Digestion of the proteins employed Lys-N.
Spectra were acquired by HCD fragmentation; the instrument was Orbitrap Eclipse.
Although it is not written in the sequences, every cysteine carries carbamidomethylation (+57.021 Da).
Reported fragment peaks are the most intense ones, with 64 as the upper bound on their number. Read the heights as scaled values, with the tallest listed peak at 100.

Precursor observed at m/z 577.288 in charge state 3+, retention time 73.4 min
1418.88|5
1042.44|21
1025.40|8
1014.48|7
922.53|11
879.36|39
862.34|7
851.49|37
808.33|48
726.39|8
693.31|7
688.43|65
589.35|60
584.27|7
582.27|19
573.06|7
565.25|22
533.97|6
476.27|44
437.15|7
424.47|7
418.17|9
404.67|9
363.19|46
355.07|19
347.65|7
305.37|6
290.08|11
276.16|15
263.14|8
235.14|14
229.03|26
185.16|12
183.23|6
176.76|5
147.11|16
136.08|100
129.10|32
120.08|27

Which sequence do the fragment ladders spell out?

With m/z 577.288 and charge 3+, the precursor has a neutral mass of 1728.842 Da.

y ladder from the C-terminus, baseline water + proton = 19.018:
y1 147.11: +128.09 = K
y2 276.16: +129.05 = E
y3 363.19: +87.03 = S
y4 476.27: +113.08 = L/I
y5 589.35: +113.08 = L/I
y6 688.43: +99.08 = V
y7 851.49: +163.06 = Y
y8 922.53: +71.04 = A
Subtracting the last y ion from MH+: 807.32 = a gap (residues unknown)

b ions, from the N-terminus, starting at a proton (1.007):
b 418.17: +417.16 = a gap (residues unknown)
b 565.25: +147.08 = F
b 693.31: +128.06 = Q
b 808.33: +115.02 = D
b 879.36: +71.03 = A
b 1042.44: +163.08 = Y

Together the steps give (417.16 Da)FQDAYVLLSEK, with each open stretch written as its mass. Each L may be isoleucine.

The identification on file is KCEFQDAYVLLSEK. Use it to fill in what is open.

Gap 417.16 -> KC[+57.0215]E (417.168)
Whole peptide: calculated 1728.839 Da, measured 1728.842.

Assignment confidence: high
Peak assignments: 136.08 (imm Y), 688.43 (y6), 589.35 (y5), 808.33 (b6), 363.19 (y3), 476.27 (y4), 879.36 (b7), 851.49 (y7), 129.10 (y1-H2O), 120.08 (imm F), 565.25 (b4), 1042.44 (b8), 147.11 (y1), 276.16 (y2), 235.14 (internal YV-CO), 290.08 (internal CE), 922.53 (y8), 418.17 (b3), 404.67 (b6 2+), 1025.40 (b8-NH3), 263.14 (internal YV), 862.34 (b7-NH3), 693.31 (b5), 437.15 (internal CEF)